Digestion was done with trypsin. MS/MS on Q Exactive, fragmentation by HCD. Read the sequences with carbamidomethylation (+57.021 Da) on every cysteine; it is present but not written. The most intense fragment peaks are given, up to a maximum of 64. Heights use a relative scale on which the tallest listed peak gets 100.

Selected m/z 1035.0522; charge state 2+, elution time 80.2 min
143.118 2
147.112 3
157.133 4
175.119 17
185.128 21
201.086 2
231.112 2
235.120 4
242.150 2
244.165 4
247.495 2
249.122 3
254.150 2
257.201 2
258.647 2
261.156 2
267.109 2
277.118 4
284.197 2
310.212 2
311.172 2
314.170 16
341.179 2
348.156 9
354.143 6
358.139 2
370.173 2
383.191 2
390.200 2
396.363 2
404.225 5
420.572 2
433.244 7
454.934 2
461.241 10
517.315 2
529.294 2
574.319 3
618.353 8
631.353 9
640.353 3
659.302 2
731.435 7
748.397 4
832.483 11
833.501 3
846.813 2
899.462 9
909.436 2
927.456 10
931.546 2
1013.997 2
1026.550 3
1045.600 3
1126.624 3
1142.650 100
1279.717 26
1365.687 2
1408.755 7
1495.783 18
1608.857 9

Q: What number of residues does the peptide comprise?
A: Length: 19 residues.

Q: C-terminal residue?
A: Arginine [R].

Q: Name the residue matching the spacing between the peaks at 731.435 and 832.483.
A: Subtraction gives 101.048, which matches the residue mass of threonine (T) (101.048).

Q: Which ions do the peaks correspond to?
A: 175.119 (y1+), 404.225 (y4+), 517.315 (y5+), 618.353 (y6+), 731.435 (y7+), 832.483 (y8+), 931.546 (y9+), 1045.600 (y10+), 1142.650 (y11+), 1279.717 (y12+), 640.353 (y12++), 1408.755 (y13+), 1495.783 (y14+), 748.397 (y14++), 1608.857 (y15+), 185.128 (b2+), 314.170 (b3+), 461.241 (b4+), 574.319 (b5+), 927.456 (b8+), 631.353 (y12-H2O++), 909.436 (b8-H2O+), 157.133 (a2+), 433.244 (a4+), 899.462 (a8+), 1026.550 (precursor-NH3++), 201.086 (int(AE)), 235.120 (int(HP)), 249.122 (int(EF-CO)), 267.109 (int(EH)), 277.118 (int(EF)), 311.172 (int(PNV)), 348.156 (int(AEF)), 354.143 (int(SEH)), 390.200 (int(EFL))

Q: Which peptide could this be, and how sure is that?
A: LAEFLSEHPNVTLTISAAR
Chance of being right: 0.99